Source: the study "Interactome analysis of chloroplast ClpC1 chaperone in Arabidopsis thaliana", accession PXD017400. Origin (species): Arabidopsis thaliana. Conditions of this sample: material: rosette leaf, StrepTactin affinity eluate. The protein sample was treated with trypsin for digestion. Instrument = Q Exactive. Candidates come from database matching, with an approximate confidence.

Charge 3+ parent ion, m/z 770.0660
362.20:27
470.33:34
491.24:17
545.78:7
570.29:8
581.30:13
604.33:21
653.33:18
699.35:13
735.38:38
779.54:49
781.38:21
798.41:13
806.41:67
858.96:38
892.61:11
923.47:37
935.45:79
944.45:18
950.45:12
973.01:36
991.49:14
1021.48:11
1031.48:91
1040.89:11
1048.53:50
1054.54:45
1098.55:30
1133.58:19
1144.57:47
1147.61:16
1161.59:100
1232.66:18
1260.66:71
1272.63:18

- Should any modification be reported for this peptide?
  Nope.

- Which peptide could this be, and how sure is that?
  1. LSYVEGARDVAVLEAMLESGAK | almost certain, 99%

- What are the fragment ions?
  362.20 (y4) | 491.24 (y5) | 545.78 (b10++) | 581.30 (b11++) | 604.33 (y6) | 735.38 (y7) | 806.41 (y8) | 858.96 (y17++) | 923.47 (y18++) | 935.45 (y9) | 973.01 (y19++) | 991.49 (b9) | 1048.53 (y10) | 1054.54 (y20++) | 1144.57 (b11-NH3) | 1147.61 (y11) | 1161.59 (b11) | 1232.66 (a12) | 1260.66 (b12)

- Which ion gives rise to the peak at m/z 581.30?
  The ion observed at m/z 581.30 is b11++. It represents the first 11 residues (LSYVEGARDVA), charge 2+.

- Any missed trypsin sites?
  Yes: after R8 (1 in all).